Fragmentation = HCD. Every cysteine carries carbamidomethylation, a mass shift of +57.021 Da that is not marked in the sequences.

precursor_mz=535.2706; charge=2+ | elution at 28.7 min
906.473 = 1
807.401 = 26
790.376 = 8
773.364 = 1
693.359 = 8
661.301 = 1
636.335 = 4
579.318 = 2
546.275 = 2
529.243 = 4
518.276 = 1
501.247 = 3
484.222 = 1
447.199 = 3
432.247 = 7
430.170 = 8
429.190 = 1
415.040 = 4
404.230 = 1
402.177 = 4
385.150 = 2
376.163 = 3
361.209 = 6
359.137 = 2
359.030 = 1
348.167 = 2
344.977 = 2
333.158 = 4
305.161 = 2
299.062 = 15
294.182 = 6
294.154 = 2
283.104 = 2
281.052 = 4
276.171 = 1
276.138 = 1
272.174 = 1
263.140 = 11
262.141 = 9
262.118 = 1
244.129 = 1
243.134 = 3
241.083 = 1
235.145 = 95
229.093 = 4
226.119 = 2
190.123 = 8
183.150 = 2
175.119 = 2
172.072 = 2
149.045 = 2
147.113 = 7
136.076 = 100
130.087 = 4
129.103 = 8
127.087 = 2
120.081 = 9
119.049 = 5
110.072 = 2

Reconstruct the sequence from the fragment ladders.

Precursor record: m/z 535.2706 | charge 2+ | neutral mass 1068.527 Da.

Beginning at water plus a proton (19.018), read the y ions from the C-terminus:
y1 147.113: +128.095 = K
y2 262.141: +115.028 = D
y3 361.209: +99.068 = V
y4 432.247: +71.038 = A
y5 579.318: +147.071 = F
y6 636.335: +57.017 = G
y7 693.359: +57.024 = G
y8 807.401: +114.042 = N
y9 906.473: +99.072 = V
Spacing between the final y ion and MH+: 163.06 = Y

The peptide comes out as YVNGGFAVDK, calculated mass 1068.524 Da.

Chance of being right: 0.99
Fragment matches: 120.081 (imm F) | 129.103 (y1-H2O) | 130.087 (y1-NH3) | 136.076 (imm Y) | 147.113 (y1) | 172.072 (NG internal) | 229.093 (NGG internal) | 235.145 (a2) | 244.129 (y2-H2O) | 262.118 (GGF internal) | 262.141 (y2) | 263.140 (b2) | 276.138 (GFA internal) | 333.158 (GGFA internal) | 361.209 (y3) | 376.163 (NGGF internal) | 432.247 (y4) | 579.318 (y5) | 636.335 (y6) | 693.359 (y7) | 807.401 (y8) | 906.473 (y9)